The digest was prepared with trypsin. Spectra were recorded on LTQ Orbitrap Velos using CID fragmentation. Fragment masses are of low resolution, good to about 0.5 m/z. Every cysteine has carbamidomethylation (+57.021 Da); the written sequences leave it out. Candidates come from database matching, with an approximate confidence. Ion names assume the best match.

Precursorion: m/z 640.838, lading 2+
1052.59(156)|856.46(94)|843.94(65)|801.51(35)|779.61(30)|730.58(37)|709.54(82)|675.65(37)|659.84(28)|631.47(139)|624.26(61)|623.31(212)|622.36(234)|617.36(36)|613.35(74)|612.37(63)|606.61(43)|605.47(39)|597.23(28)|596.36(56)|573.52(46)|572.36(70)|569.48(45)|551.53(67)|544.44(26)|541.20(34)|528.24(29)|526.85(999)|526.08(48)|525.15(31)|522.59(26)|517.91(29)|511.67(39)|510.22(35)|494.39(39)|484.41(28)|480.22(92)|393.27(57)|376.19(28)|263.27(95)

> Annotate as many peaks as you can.
393.27 (y3); 480.22 (y4); 622.36 (y6); 709.54 (y7); 856.46 (y8); 1052.59 (y10); 526.85 (y10++); 572.36 (b5); 801.51 (b8); 376.19 (y3-NH3); 544.44 (a5)

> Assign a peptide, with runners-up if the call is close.
1) DIPVFSAASAFR [99%]

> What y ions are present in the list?
y3, y4, y6, y7, y8 and y10.

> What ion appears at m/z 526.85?
The peak at m/z 526.85 is the ion y10++, which here means the last 10 residues (PVFSAASAFR), charge 2+.

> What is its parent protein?
aspartate-semialdehyde dehydrogenase (asd, Q1D7W5), residues 106 to 117.